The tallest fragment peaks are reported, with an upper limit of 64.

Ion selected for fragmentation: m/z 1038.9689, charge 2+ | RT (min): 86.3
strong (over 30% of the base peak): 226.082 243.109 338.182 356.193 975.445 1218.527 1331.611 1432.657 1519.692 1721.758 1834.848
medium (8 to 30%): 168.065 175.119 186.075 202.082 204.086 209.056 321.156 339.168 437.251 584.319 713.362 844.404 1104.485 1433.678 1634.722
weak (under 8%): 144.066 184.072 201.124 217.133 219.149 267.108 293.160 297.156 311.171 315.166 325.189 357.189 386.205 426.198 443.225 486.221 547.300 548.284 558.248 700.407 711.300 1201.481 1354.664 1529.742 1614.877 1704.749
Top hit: NQLSDSTINEMMEFVYR (99%)
Molecular formula: C88H137N23O31S2 | Calculated monoisotopic mass: 2075.9292 Da | Mass error: -2.9 ppm | Bonds covered: 15 of 16 | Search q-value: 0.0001
Fragment ions: {"y(1)": 175.12, "internal LS": 201.12, "b(2)-NH3": 226.08, "b(2)": 243.11, "y(2)-NH3": 321.16, "y(2)": 338.18, "b(3)-NH3": 339.17, "b(3)": 356.19, "b(4)-NH3": 426.20, "y(3)": 437.25, "b(4)": 443.23, "b(5)": 558.25, "y(4)": 584.32, "y(5)": 713.36, "y(6)": 844.40, "y(7)": 975.45, "y(8)": 1104.49, "y(9)": 1218.53, "y(10)": 1331.61, "y(11)": 1432.66, "y(12)": 1519.69, "y(13)": 1634.72, "y(14)": 1721.76, "y(15)": 1834.85}

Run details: The sample originates from Dreissena polymorpha. Proteins were cut into peptides with trypsin. Measured on Q Exactive HF.